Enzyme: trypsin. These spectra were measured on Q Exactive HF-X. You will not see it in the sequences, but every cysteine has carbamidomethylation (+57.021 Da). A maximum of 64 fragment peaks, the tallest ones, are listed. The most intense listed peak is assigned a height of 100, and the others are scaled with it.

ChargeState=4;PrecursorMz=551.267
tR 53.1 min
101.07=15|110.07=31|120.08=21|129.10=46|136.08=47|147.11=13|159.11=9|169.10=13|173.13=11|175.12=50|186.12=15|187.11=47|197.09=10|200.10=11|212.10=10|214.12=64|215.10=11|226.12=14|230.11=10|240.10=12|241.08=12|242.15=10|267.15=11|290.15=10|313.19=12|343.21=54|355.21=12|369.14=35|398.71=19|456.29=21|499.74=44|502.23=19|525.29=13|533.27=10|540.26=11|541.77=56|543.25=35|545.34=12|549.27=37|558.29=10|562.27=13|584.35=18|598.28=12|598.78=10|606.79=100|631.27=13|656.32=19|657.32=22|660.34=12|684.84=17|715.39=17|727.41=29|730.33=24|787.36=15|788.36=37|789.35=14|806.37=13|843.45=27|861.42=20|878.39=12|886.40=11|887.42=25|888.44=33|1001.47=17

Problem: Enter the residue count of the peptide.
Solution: Residue count: 19.

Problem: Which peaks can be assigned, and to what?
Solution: 606.79 is y(11)²⁺, 214.12 is int(GGV), 175.12 is y(1), 136.08 is Imm-Y, 499.74 is y(9)²⁺, 549.27 is y(10)²⁺, 110.07 is Imm-H, 887.42 is y(16)²⁺, 398.71 is y(7)²⁺, 656.32 is y(12)²⁺, 684.84 is y(13)²⁺, 101.07 is Imm-Q, 226.12 is b(2)-NH3, 525.29 is y(5), 540.26 is b(4)-NH3

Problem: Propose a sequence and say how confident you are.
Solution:
1) KNWQYNGVDVSDRDGGVHR - 99%

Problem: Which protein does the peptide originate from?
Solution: Choice-of-anchor I domain-containing protein (DPMN_115196, A0A9D4KM07, Dreissena polymorpha), residues 286 to 304.

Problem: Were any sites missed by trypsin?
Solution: The chain stayed uncut after K1 and R13, which makes 2.

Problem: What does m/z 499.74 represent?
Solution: The annotation at m/z 499.74 is y(9)²⁺, which stands for the last 9 residues (SDRDGGVHR), charge 2+.